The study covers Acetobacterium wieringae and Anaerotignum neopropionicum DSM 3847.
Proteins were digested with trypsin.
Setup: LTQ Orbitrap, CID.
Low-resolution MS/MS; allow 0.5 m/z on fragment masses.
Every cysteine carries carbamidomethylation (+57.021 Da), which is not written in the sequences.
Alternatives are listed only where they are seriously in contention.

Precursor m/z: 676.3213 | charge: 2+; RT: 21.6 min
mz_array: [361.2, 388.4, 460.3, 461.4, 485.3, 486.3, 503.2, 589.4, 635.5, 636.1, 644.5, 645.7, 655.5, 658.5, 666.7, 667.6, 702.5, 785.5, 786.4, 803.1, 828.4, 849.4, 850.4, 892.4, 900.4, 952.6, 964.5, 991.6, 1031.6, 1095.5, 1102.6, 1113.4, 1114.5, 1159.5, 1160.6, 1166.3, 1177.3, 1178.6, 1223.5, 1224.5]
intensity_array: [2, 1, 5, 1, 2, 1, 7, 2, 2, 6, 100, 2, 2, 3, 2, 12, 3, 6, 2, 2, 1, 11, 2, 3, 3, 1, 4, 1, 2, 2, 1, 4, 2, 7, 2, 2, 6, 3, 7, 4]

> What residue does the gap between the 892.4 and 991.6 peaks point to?
Gap of 99.2 observed, consistent with residue mass 99.1 for valine (V).

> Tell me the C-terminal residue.
R, arginine.

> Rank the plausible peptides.
KGAMDM(ox)LEVADR
Reliability: confident, 99%

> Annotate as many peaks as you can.
361.2 (y3), 460.3 (y4), 589.4 (y5), 702.5 (y6), 849.4 (y7), 964.5 (y8), 1095.5 (y9), 1223.5 (y11), 503.2 (b5), 892.4 (b8), 991.6 (b9), 1159.5 (b11-H2O), 667.6 (precursor-H2O^2), 461.4 (y4 M+1), 850.4 (y7 M+1), 1224.5 (y11 M+1)

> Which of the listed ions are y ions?
y3, y4, y5, y6, y7, y8, y9 and y11.

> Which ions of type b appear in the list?
b5, b8 and b9.